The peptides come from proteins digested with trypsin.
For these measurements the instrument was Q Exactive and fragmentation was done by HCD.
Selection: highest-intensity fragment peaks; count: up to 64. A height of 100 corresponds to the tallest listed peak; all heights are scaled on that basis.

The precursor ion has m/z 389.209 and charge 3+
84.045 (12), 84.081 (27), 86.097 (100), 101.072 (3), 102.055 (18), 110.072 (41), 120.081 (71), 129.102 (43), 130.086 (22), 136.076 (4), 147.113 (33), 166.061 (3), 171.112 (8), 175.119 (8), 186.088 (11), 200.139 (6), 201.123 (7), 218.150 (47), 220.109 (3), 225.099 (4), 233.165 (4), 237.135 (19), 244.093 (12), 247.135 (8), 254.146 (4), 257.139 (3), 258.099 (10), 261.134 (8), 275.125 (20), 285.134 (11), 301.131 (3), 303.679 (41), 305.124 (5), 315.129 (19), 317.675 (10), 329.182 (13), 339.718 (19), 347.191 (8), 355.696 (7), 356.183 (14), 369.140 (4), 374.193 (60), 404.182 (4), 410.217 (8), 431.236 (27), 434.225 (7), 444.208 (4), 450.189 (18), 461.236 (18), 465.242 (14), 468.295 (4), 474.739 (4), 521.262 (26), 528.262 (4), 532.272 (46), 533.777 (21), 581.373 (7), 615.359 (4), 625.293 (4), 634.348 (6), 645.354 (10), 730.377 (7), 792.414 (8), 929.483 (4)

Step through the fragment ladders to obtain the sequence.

For the precursor at m/z 389.209 in charge state 3+, the neutral mass is 1164.605 Da.

y ions read from the C-terminal end; the starting point is water plus a proton (19.018):
y1 147.113: +128.095 = K
y2 218.150: +71.037 = A
y3 347.191: +129.041 = E
y4 461.236: +114.045 = N
y5 532.272: +71.036 = A
y6 645.354: +113.082 = L/I
y7 792.414: +147.060 = F
y8 929.483: +137.069 = H
Step from the final y ion to the whole peptide (MH+): 236.13 = a gap that may be H + V (this step gives no order)

Here is the b series, read from the N-terminus and starting from a proton (1.007):
b2 237.135: +236.128 = a gap that may be H + V (this step gives no order)
b3 374.193: +137.058 = H
b4 521.262: +147.069 = F
b5 634.348: +113.086 = L/I

Sequence with mass gaps: {236.128}HFLANEAK. Read L as L or I.

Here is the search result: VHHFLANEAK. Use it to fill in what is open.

236.128 = VH (calculated 236.127)
Its calculated mass is 1164.604 Da, and the precursor gives 1164.605.

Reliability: firm, 99%
Assigned peaks: 84.045 -> E-H2O immonium, 84.081 -> K-NH3 immonium, 86.097 -> L/I immonium, 102.055 -> E immonium, 110.072 -> H immonium, 120.081 -> F immonium, 129.102 -> y1-H2O, 130.086 -> y1-NH3, 147.113 -> y1, 186.088 -> int(AN), 200.139 -> y2-H2O, 201.123 -> y2-NH3, 218.150 -> y2, 237.135 -> b2, 244.093 -> int(NE), 257.139 -> int(HF-CO), 261.134 -> b4++, 275.125 -> int(HH), 285.134 -> int(HF), 315.129 -> int(ANE), 317.675 -> b5++, 329.182 -> y3-H2O, 347.191 -> y3, 356.183 -> b3-H2O, 374.193 -> b3, 410.217 -> b7++, 444.208 -> y4-NH3, 461.236 -> y4, 465.242 -> y8++, 474.739 -> b8++, 521.262 -> b4, 532.272 -> y5, 533.777 -> y9++, 634.348 -> b5, 645.354 -> y6, 792.414 -> y7, 929.483 -> y8